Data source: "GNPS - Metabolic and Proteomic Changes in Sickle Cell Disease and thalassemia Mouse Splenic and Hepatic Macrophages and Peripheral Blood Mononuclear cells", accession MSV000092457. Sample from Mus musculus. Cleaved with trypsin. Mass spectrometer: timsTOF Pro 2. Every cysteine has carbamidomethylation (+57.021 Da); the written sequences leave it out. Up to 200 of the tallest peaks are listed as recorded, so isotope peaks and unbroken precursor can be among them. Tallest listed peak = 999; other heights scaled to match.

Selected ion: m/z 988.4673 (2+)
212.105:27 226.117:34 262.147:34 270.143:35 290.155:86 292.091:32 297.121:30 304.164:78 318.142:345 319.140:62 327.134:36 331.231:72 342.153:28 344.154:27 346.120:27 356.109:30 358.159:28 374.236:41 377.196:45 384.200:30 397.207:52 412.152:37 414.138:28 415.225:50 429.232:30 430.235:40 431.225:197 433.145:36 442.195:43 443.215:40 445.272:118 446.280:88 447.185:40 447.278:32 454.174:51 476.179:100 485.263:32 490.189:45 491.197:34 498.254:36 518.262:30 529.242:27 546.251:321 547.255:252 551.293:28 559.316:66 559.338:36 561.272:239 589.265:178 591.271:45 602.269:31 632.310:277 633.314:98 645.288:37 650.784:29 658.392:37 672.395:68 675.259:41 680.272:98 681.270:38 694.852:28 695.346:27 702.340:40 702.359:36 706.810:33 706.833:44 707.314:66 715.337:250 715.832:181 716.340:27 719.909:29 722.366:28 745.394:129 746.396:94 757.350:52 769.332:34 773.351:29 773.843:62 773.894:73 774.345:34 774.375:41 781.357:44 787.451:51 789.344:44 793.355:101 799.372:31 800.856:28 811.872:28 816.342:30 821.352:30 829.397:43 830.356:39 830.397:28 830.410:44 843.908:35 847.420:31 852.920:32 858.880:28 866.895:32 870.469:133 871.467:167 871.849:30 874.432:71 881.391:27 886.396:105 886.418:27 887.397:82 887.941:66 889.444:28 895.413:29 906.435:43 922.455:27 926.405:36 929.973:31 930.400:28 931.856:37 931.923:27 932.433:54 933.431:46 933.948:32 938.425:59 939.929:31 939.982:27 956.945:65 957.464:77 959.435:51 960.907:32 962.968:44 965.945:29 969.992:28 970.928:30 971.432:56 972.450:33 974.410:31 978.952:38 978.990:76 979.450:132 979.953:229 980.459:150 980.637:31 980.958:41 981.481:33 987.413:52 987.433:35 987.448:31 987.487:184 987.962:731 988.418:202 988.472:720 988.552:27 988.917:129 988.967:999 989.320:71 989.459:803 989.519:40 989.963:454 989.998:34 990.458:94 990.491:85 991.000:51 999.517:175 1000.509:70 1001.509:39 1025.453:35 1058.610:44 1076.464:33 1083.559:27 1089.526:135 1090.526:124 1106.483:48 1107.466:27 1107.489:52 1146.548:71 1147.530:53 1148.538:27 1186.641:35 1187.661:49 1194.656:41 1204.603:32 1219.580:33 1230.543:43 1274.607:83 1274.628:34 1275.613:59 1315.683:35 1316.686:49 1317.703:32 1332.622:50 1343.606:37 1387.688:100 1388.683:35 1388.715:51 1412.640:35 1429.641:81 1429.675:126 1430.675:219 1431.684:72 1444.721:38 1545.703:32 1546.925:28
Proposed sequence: ICSEVLQM[Oxidation]EPDNVNALK
Reliability: 0.99
Other possibilities: -
Modified residues: oxidation on M8; Molecular formula: C82H138N22O30S2; Calculated monoisotopic mass: 1974.9391 Da; Mass error: -9.6 ppm; Explained intensity: 24%; Cleavages seen: 10 of 16; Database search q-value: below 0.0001; Protein: DnaJ homolog subfamily C member 3 (Dnajc3, Q91YW3); Location: 328-344; Protein's organism: Mus musculus; Measured neutral mass: 1974.920 Da; Order not shown by the fragments: C2-E4, P10-D11, N12-V13, A15-K17
Interpreted peaks: 331.231 y3+, 445.272 y4+, 490.189 b4+, 561.272 a5+, 589.265 b5+, 658.392 y6+, 702.340 b6+, 830.410 b7+, 870.469 y8+, 931.923 y16++, 932.433 y16++ 13C, 959.435 b8-H2O+, 979.953 prec-NH3++, 980.459 prec-NH3++ 13C, 980.958 prec-NH3++ 13C2, 988.472 prec++, 988.967 prec++ 13C, 999.517 y9+, 1106.483 b9+, 1107.489 b9+ 13C, 1146.548 y10+, 1274.607 y11+, 1275.613 y11+ 13C, 1387.688 y12+, 1388.683 y12+ 13C